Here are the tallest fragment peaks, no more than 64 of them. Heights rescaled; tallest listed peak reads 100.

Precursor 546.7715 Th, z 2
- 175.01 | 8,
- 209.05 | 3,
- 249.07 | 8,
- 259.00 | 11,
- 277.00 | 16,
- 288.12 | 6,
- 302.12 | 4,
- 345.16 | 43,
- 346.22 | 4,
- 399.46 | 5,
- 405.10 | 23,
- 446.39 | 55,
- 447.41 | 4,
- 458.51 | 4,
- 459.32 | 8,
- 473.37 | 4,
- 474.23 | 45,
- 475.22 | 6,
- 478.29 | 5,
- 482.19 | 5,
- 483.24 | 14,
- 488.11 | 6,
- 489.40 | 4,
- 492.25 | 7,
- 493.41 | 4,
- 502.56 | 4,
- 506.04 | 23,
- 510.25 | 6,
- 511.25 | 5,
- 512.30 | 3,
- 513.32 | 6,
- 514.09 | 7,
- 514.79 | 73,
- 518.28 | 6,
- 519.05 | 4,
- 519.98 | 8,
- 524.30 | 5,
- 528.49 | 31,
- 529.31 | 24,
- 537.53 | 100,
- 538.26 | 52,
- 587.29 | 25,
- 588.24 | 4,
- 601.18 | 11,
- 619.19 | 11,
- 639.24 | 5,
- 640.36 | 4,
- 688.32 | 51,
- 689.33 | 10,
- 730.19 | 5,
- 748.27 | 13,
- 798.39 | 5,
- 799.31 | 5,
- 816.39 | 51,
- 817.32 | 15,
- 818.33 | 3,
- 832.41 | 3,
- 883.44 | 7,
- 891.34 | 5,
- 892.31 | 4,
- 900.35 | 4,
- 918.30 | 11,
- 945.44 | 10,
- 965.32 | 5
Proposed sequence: M[Oxidation]EQTLEGLR - secure
Formula: C44H77N13O17S | Share of listed intensity explained: 57% | Neutral mass: 1091.528 Da | Termini: one end was not made by the enzyme
Marked peaks: 175.01: y1+; 249.07: a2+; 259.00: b2-H2O+; 277.00: b2+; 288.12: y2+; 345.16: y3+; 405.10: b3+; 474.23: y4+; 475.22: y4+ isotope; 488.11: b4-H2O+; 506.04: b4+; 537.53: parent-H2O++; 587.29: y5+; 588.24: y5+ isotope; 601.18: b5-H2O+; 619.19: b5+; 688.32: y6+; 689.33: y6+ isotope; 730.19: b6-H2O+; 748.27: b6+; 798.39: y7-H2O+; 799.31: y7-NH3+; 816.39: y7+; 817.32: y7+ isotope; 900.35: b8-H2O+; 918.30: b8+; 945.44: y8+

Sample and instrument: The sample: run type: standard; material: synthetic tryptic peptide pool. Fragmentation by CID; spectra measured on Orbitrap Fusion ETD. Fragment m/z values are accurate only to about 0.5. Source: synthetic peptides.